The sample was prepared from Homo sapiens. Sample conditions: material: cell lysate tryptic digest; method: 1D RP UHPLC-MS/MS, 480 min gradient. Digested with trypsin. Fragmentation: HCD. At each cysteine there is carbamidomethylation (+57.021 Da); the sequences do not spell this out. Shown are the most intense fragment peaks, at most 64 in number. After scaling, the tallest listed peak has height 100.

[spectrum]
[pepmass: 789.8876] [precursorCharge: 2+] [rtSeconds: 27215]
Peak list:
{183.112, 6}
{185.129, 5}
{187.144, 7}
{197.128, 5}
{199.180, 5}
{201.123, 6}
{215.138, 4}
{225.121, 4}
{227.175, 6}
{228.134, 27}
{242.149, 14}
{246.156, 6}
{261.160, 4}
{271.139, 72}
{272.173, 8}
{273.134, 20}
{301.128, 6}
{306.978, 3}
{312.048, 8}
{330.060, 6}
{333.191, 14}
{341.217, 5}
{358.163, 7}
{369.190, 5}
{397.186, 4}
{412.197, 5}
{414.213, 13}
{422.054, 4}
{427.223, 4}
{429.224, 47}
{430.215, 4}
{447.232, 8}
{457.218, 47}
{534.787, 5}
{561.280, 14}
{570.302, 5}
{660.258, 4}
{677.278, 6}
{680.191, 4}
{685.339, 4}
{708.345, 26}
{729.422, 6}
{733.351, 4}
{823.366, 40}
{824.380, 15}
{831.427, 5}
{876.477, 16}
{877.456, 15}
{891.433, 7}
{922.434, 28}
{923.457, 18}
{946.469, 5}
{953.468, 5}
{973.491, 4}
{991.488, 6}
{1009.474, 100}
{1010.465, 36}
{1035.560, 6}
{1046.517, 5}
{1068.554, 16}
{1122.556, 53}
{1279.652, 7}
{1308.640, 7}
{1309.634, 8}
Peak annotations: {"LS-H2O internal": 183.112, "LS internal": 201.123, "b2+": 271.139, "NW-CO internal": 273.134, "NW internal": 301.128, "y2+": 333.191, "y6++": 412.197, "NWL internal": 414.213, "a3+": 429.224, "y3-NH3+": 430.215, "y3+": 447.232, "b3+": 457.218, "y4+": 561.280, "b4+": 570.302, "y5+": 708.345, "y6+": 823.366, "y7+": 922.434, "y8+": 1009.474, "y9+": 1122.556, "y10+": 1308.640, "y10+ isotope": 1309.634}
Candidates, best first: {"(carb)-LNWLSVDFNNWK": "very strong"}
Mods: carbamylation on the N-terminus
Elemental formula: C74H103N19O20
Explained intensity: 61%
Bonds covered: 9 of 11
From protein: Prostaglandin E synthase 3 (PTGES3, Q15185)
Residues: 96-107
Species: Homo sapiens
Neutral mass: 1577.761 Da